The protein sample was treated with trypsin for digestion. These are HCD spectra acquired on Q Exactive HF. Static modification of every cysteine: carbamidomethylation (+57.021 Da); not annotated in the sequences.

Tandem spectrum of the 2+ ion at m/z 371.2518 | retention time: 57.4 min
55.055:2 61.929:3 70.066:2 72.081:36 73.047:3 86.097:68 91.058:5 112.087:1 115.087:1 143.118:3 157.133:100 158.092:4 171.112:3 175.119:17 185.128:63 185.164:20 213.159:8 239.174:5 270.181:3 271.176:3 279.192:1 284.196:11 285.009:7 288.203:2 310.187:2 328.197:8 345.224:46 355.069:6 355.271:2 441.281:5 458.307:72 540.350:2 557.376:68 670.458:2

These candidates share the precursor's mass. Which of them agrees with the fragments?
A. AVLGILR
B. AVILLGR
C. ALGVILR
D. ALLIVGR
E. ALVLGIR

Which one? E, ALVLGIR.

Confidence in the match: high, 99%
Peaks accounted for: 157.13 is a2 | 458.31 is y4 | 86.10 is imm. L/I | 557.38 is y5 | 185.13 is b2 | 345.22 is y3 | 72.08 is imm. V | 185.16 is internal-LV-28 | 175.12 is y1 | 284.20 is b3 | 328.20 is y3-17 | 213.16 is internal-LV | 441.28 is y4-17 | 158.09 is y1-17 | 271.18 is y2-17 | 270.18 is internal-VLG | 171.11 is internal-LG | 143.12 is internal-LG-28 | 670.46 is y6 | 288.20 is y2 | 540.35 is y5-17 | 279.19 is y5^2 | 112.09 is imm. R-17